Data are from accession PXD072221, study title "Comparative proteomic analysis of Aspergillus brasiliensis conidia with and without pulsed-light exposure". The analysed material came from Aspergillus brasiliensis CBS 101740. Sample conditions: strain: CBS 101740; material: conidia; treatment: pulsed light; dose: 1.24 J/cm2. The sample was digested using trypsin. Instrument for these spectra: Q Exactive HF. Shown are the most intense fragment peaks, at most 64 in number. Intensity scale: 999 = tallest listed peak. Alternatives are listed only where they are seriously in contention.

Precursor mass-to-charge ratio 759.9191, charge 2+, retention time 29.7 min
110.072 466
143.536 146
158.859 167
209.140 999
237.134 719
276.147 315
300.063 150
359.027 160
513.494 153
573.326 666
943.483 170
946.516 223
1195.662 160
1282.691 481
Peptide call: HVSPAGAAVGVPLSEK - 60%
Measured neutral mass: 1517.824 Da
Marked peaks: 209.140: a2; 237.134: b2; 573.326: y5; 1282.691: y14; 110.072: immonium H; 946.516: b11; 1195.662: y13